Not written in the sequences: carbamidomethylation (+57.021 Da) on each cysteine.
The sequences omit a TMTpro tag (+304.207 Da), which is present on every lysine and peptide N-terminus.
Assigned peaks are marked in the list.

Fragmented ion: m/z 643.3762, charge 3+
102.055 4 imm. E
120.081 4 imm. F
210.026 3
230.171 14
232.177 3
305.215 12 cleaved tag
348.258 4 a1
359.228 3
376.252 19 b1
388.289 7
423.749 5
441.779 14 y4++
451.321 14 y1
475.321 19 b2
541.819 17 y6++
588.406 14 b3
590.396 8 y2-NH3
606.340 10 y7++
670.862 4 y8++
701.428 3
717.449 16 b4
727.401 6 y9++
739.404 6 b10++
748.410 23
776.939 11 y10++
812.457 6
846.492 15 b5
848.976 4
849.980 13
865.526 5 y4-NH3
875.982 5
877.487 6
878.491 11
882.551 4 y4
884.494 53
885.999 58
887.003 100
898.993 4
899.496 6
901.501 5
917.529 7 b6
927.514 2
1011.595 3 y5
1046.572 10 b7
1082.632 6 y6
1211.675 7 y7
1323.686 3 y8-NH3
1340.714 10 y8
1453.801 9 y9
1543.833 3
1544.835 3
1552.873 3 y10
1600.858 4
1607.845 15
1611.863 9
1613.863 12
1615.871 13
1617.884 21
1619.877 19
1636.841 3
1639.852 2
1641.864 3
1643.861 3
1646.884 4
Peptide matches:
* AVLEEAEFQRK [confident]
Modifications: only the fixed ones
Elemental formula: C74[13C]14H144N18[15N]4O25
Explained intensity: 37%
Bonds covered: 8 of 10
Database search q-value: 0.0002
Protein match: Myomesin 2 (Myom2, Q14BI5)
Protein positions: 1112-1122
Organism: Mus musculus
Measured neutral mass: 1927.107 Da

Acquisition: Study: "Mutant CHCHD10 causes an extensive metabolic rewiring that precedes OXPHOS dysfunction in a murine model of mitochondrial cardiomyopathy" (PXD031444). The sample is from Mus musculus. The sample: material: heart. Proteolysis was carried out with trypsin. How were the spectra acquired? On Orbitrap Fusion Lumos, using HCD.